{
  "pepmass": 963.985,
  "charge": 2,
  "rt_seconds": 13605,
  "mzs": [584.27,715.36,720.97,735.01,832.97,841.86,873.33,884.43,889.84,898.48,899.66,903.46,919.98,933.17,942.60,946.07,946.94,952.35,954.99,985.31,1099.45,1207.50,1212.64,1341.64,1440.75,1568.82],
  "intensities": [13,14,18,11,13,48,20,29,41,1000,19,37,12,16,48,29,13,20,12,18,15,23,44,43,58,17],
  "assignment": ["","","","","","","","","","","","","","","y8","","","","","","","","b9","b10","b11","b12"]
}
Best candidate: (tmt)-TMADSSYNLEVQNIL [90%]
Chemical formula: C80[13C]4H136N19[15N]O29S
Monoisotopic mass: 1925.9607 Da
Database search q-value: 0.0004
Protein: FERM domain containing kindlin 2 (Fermt2, A0A8I6G699)
Precursor neutral mass: 1925.955 Da

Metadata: This one is from Rattus norvegicus. Sample conditions: strain: Han Wistar (RjHan:WI); time: 12 weeks on diet; diet: CDAA and CSAA animals mixed in one TMT plex. Proteolysis: trypsin. MS instrument: Orbitrap Fusion Lumos | fragmentation: CID. The fragment scans are low resolution (about ±0.5 m/z).